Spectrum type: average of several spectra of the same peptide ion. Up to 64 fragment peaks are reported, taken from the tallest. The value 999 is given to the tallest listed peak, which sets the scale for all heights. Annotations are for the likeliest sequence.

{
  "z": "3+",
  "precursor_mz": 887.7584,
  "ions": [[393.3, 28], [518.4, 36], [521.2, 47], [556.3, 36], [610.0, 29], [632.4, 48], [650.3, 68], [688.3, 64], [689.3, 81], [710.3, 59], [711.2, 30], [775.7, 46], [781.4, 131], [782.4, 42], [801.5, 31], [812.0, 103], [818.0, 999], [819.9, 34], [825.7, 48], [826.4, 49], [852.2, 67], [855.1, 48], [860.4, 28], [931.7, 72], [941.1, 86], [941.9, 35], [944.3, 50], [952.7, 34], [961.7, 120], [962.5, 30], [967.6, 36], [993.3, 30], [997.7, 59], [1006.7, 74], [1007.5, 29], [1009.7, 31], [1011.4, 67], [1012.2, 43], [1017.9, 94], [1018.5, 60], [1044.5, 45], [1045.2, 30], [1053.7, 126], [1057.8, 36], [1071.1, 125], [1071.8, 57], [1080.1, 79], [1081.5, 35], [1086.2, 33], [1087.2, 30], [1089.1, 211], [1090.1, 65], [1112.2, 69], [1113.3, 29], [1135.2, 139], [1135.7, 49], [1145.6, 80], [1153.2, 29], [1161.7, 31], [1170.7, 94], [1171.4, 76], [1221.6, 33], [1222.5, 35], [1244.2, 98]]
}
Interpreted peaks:
mz,ion
393.3,y3
521.2,y4
650.3,y5
781.4,y6
1011.4,y8
961.7,y16++
1017.9,y17++
1053.7,y18++
1089.1,y19++
1145.6,y20++
556.3,b6
1221.6,b12
941.1,b18++
1071.1,b20++
1135.2,b21++
1170.7,b22++
1244.2,b23++
1222.5,y10-H2O
782.4,y6 13C
ID: DGAQLAALRPEVAEQTETMEQAM[+15.9949]R
How sure: almost certain
Calculated mass: 2660.2534 Da | Explained intensity: 35% | Backbone bonds with an ion: 13 of 23 | Species: Escherichia coli | Order taken from the database: D1-Q4, R9-V12, A13-T16, E17-T18

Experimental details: Origin (species): Escherichia coli. The data were collected using CID fragmentation. Fragments were measured at unit resolution, so match them within 0.5 m/z.